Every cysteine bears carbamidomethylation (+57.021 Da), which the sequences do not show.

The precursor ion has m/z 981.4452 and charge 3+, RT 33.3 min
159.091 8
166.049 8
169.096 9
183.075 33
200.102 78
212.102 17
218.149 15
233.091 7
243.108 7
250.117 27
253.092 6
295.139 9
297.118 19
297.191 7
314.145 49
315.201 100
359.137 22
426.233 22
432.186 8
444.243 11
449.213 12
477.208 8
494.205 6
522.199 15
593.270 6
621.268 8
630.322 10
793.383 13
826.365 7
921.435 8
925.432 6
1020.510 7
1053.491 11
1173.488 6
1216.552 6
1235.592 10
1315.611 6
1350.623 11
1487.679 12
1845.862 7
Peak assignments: 218.149 = y(2) +AK, 315.201 = y(3) +P, 444.243 = y(4) +E, 630.322 = y(5) +W, 793.383 = y(6) +Y, 921.435 = y(7) +Q, 1020.510 = y(8) +V, 1235.592 = y(10) +SQ, 1350.623 = y(11) +D, 1487.679 = y(12) +H, 1845.862 = y(16), 200.102 = b(2) +AQ, 314.145 = b(3) +N, 477.208 = b(4) +Y, 297.191 = y(3)-H2O, 426.233 = y(4)-H2O, 183.075 = b(2)-NH3, 297.118 = b(3)-NH3, 449.213 = a(4), 169.096 = PA internal, 212.102 = PN internal, 243.108 = QN internal, 253.092 = HD internal, 359.137 = PNM(ox) internal, 522.199 = YPNM(ox) internal, 621.268 = PNM(ox)YV internal, 159.091 = immonium W
Candidate peptides:
#1 AQNYPNM(ox)YVSTGLHDSQVQYWEPAK 0.99
Modified residues: oxidation on M7
Elemental formula: C131H188N34O42S
Bonds covered: 14 of 24
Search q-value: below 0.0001
Observed mass: 2941.314 Da
Stretches of unproven order: A1-Q2, P5-V9, S10-L13, S16-Q17, A24-K25

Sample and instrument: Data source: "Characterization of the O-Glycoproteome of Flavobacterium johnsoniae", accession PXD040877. Organism(s): Flavobacterium johnsoniae UW101. Conditions of this sample: strain: UW101; material: soluble fraction; extract: SDS-PAGE gel bands, trypsin digest. For digestion, trypsin was used. Instrument for these spectra: Orbitrap Fusion Lumos.